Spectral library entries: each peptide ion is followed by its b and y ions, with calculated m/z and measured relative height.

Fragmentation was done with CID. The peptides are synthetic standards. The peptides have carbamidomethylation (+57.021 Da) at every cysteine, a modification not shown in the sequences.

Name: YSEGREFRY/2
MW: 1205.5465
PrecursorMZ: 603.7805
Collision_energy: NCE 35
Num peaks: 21
182.081 1 y1
251.103 1 b2
338.182 1 y2
361.659 1 b6²⁺
380.145 1 b3
385.701 1 y5²⁺
414.212 27 y6²⁺
435.193 1 b7²⁺
437.167 1 b4
478.733 1 y7²⁺
485.251 20 y3
513.244 21 b8²⁺
522.249 100 y8²⁺
593.268 2 b5
614.293 3 y4
722.310 20 b6
770.394 1 y5
827.416 1 y6
869.379 2 b7
956.458 1 y7
1043.490 1 y8

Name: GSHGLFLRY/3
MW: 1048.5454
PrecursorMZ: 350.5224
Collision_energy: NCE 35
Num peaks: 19
145.061 1 b2
170.074 1 b4²⁺
182.081 5 y1
226.137 17 y3²⁺
282.120 1 b3
299.671 90 y4²⁺
300.150 90 b6²⁺
338.182 31 y2
339.141 5 b4
356.213 1 y5²⁺
356.692 1 b7²⁺
384.724 1 y6²⁺
434.743 22 b8²⁺
451.266 100 y3
452.225 45 b5
453.253 8 y7²⁺
496.769 3 y8²⁺
598.335 17 y4
599.294 13 b6

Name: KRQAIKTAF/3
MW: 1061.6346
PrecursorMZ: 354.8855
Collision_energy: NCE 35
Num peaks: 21
143.105 1 b2²⁺
166.086 100 y1
207.135 1 b3²⁺
233.637 1 y4²⁺
237.123 7 y2
242.653 3 b4²⁺
285.203 19 b2
299.195 4 b5²⁺
325.697 2 y6²⁺
338.171 5 y3
363.243 12 b6²⁺
413.767 4 b7²⁺
449.285 56 b8²⁺
466.266 45 y4
467.777 54 y8²⁺
484.299 1 b4
579.350 16 y5
597.383 13 b5
650.387 4 y6
725.478 1 b6
778.446 1 y7

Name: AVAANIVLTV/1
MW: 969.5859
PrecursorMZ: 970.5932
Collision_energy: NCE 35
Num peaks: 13
313.187 1 b4
332.218 1 y3
427.230 2 b5
431.286 1 y4
540.314 24 b6
544.370 1 y5
639.382 32 b7
658.413 2 y6
729.451 2 y7
752.466 74 b8
800.488 4 y8
853.514 100 b9
899.556 1 y9

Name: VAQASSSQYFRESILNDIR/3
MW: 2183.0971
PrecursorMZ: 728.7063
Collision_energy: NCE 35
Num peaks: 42
259.140 1 y4²⁺
288.203 15 y2
299.171 11 b3
315.682 1 y5²⁺
370.208 10 b4
372.224 1 y6²⁺
403.230 2 y3
457.241 12 b5
480.261 2 y8²⁺
517.273 15 y4
544.273 6 b6
558.312 5 y9²⁺
613.302 4 b11²⁺
630.357 33 y5
631.305 18 b7
631.846 18 y10²⁺
677.823 4 b12²⁺
713.378 15 y11²⁺
721.339 3 b13²⁺
743.441 7 y6
759.363 2 b8
777.407 6 y12²⁺
777.881 19 b14²⁺
820.923 33 y13²⁺
830.473 4 y7
834.423 14 b15²⁺
864.439 74 y14²⁺
891.444 4 b16²⁺
907.955 100 y15²⁺
922.427 6 b9
943.474 86 y16²⁺
948.958 30 b17²⁺
959.516 3 y8
1005.500 4 b18²⁺
1007.503 29 y17²⁺
1069.495 2 b10
1115.617 1 y9
1225.596 1 b11
1262.685 1 y10
1354.639 1 b12
1441.671 1 b13
1553.807 1 y12

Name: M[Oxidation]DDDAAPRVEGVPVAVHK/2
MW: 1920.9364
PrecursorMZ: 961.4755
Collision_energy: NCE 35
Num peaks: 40
284.172 7 y2
383.240 7 y3
454.277 8 y4
468.269 1 y9²⁺
493.124 6 b4
494.214 1 b9²⁺
553.346 2 y5
564.161 2 b5
587.246 2 b11²⁺
635.198 5 b6
644.380 11 y12²⁺
650.398 59 y6
679.899 10 y13²⁺
685.306 6 b13²⁺
715.417 96 y14²⁺
734.840 2 b14²⁺
749.467 2 y7
770.359 13 b15²⁺
772.931 57 y15²⁺
806.488 24 y8
819.893 12 b16²⁺
830.444 100 y16²⁺
888.352 85 b8
888.423 85 b17²⁺
935.531 5 y9
987.420 2 b9
1034.599 4 y10
1116.463 28 b10
1173.484 7 b11
1190.700 1 y11
1272.552 99 b12
1287.753 20 y12
1358.790 1 y13
1369.605 1 b13
1429.827 5 y14
1468.674 17 b14
1539.711 22 b15
1638.779 100 b16
1774.908 1 y17
1775.838 5 b17

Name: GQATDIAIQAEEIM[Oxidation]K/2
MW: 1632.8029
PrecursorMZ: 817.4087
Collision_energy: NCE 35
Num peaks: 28
257.124 3 b3
294.148 8 y2
358.172 3 b4
407.232 14 y3
432.710 1 y7²⁺
473.199 7 b5
536.275 40 y4
581.313 1 y10²⁺
586.283 24 b6
657.320 22 b7
665.317 31 y5
689.350 3 y12²⁺
724.869 6 y13²⁺
736.355 54 y6
770.404 42 b8
864.413 82 y7
898.463 21 b9
969.500 17 b10
977.497 72 y8
1048.534 100 y9
1098.543 29 b11
1161.618 23 y10
1227.585 15 b12
1276.645 17 y11
1340.669 11 b13
1377.693 13 y12
1448.730 8 y13
1487.705 11 b14

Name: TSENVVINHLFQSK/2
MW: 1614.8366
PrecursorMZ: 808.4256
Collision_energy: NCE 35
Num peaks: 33
234.145 2 y2
318.130 1 b3
362.203 4 y3
432.173 6 b4
437.233 1 y7²⁺
493.775 1 y8²⁺
509.272 22 y4
531.241 20 b5
543.309 2 y9²⁺
554.293 1 b10²⁺
592.843 3 y10²⁺
622.356 17 y5
627.828 1 b11²⁺
630.309 12 b6
649.864 23 y11²⁺
714.386 16 y12²⁺
735.373 2 b13²⁺
743.393 8 b7
757.902 8 y13²⁺
759.415 21 y6
857.436 3 b8
873.458 63 y7
986.542 79 y8
994.495 13 b9
1085.610 100 y9
1107.579 22 b10
1184.679 11 y10
1254.648 19 b11
1298.722 6 y11
1382.706 20 b12
1427.764 1 y12
1469.738 4 b13
1514.796 1 y13

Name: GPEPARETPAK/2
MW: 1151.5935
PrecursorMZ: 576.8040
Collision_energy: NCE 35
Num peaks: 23
218.150 4 y2
284.124 16 b3
315.203 53 y3
351.201 1 y6²⁺
369.182 1 b7²⁺
381.177 4 b4
416.250 30 y4
435.246 80 y8²⁺
452.214 5 b5
468.233 16 b9²⁺
499.767 30 y9²⁺
503.751 26 b10²⁺
545.293 24 y5
548.293 24 y10²⁺
608.315 11 b6
701.394 15 y6
737.358 58 b7
772.431 2 y7
838.405 95 b8
869.484 100 y8
935.458 3 b9
998.527 6 y9
1006.495 70 b10

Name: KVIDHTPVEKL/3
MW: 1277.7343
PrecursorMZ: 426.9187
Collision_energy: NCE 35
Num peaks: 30
132.102 6 y1
171.131 1 b3²⁺
195.123 1 y3²⁺
228.171 4 b2
260.197 6 y2
293.184 70 y5²⁺
297.174 21 b5²⁺
341.255 2 b3
343.708 30 y6²⁺
347.698 88 b6²⁺
389.239 8 y3
396.224 1 b7²⁺
412.237 24 y7²⁺
445.758 2 b8²⁺
456.282 9 b4
469.751 3 y8²⁺
488.308 5 y4
510.280 7 b9²⁺
526.293 24 y9²⁺
574.327 47 b10²⁺
575.827 58 y10²⁺
585.361 100 y5
593.341 19 b5
686.408 5 y6
694.388 12 b6
791.441 1 b7
823.467 1 y7
890.509 1 b8
938.494 1 y8
1019.552 1 b9

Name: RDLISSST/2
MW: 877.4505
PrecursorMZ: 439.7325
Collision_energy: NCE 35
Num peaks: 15
207.098 33 y2
272.135 1 b2
293.171 3 b5²⁺
294.130 10 y3
336.687 3 b6²⁺
380.203 12 b7²⁺
381.162 62 y4
385.219 13 b3
494.246 12 y5
498.303 96 b4
585.336 37 b5
607.330 2 y6
672.367 92 b6
722.357 2 y7
759.400 100 b7

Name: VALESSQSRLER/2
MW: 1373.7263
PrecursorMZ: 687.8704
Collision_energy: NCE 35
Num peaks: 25
284.197 8 b3
304.162 8 y2
413.239 6 b4
417.246 24 y3
438.238 8 y7²⁺
479.751 1 b9²⁺
481.754 81 y8²⁺
500.271 7 b5
536.293 1 b10²⁺
546.276 10 y9²⁺
573.347 10 y4
587.304 4 b6
602.818 21 y10²⁺
638.336 13 y11²⁺
660.379 19 y5
715.362 2 b7
788.437 17 y6
802.394 9 b8
875.469 5 y7
958.495 23 b9
962.501 7 y8
1071.579 8 b10
1091.544 8 y9
1200.622 100 b11
1204.628 2 y10

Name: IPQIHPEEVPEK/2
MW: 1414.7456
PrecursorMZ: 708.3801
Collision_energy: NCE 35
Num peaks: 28
211.144 1 b2
276.155 3 y2
339.203 13 b3
373.208 30 y3
408.224 2 b7²⁺
414.211 2 y7²⁺
452.287 10 b4
472.277 18 y4
482.740 4 y8²⁺
522.280 4 b9²⁺
539.282 1 y9²⁺
570.806 2 b10²⁺
589.346 29 b5
601.319 7 y5
603.312 16 y10²⁺
635.327 3 b11²⁺
651.838 100 y11²⁺
686.398 3 b6
730.362 3 y6
815.441 5 b7
827.415 60 y7
944.484 20 b8
964.473 38 y8
1043.552 49 b9
1077.557 11 y9
1205.616 9 y10
1269.647 9 b11
1302.669 1 y11